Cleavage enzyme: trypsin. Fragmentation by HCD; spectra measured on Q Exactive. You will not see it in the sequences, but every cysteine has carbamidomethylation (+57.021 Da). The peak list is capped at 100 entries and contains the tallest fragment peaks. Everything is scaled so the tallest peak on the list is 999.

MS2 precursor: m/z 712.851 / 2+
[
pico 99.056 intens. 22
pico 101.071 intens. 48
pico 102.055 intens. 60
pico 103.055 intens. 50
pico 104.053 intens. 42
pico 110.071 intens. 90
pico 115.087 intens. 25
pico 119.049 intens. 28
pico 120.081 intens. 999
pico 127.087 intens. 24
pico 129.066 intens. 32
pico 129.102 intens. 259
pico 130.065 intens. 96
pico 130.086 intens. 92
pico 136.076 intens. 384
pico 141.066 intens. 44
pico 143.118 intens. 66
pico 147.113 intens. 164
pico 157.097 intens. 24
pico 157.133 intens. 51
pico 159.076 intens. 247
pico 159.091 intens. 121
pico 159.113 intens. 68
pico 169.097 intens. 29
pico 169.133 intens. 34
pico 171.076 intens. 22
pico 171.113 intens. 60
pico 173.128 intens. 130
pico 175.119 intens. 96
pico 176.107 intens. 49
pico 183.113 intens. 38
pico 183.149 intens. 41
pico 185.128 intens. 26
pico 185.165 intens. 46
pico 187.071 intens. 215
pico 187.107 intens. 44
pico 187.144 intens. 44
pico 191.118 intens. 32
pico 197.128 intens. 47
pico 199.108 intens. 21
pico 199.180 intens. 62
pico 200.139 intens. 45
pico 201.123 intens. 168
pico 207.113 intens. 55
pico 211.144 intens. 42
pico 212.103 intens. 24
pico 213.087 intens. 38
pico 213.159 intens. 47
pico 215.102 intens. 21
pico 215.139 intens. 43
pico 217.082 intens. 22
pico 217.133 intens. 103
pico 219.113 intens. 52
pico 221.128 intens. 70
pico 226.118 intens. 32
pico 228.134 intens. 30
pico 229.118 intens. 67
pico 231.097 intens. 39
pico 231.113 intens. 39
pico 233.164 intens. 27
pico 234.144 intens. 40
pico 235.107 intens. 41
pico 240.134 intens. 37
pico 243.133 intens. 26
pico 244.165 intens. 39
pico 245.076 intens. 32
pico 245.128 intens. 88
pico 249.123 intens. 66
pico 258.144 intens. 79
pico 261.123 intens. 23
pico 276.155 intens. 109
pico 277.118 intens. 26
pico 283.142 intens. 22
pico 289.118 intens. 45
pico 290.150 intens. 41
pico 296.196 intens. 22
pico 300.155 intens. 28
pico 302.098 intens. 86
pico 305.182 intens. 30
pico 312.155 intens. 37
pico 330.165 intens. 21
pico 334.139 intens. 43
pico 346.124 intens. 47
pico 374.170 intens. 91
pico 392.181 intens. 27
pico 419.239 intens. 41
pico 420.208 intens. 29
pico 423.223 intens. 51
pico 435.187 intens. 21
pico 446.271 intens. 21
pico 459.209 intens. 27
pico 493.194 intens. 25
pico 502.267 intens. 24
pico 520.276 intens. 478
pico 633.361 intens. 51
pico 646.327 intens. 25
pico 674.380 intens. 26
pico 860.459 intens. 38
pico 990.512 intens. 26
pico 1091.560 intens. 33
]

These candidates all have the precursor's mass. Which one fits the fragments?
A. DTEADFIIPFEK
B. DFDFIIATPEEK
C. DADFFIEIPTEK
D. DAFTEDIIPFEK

The answer is D.

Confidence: firm, 99%
Fragment annotation: 102.055 -> imm E, 120.081 -> imm F, 129.102 -> y1-H2O, 130.086 -> y1-NH3, 147.113 -> y1, 159.076 -> a2, 187.071 -> b2, 258.144 -> y2-H2O, 276.155 -> y2, 334.139 -> b3, 346.124 -> internal TED, 374.170 -> internal PFE, 423.223 -> y3, 435.187 -> b4, 459.209 -> internal TEDI, 493.194 -> internal FTED, 502.267 -> y4-H2O, 520.276 -> y4, 633.361 -> y5, 646.327 -> y11-H2O²⁺, 990.512 -> y8, 1091.560 -> y9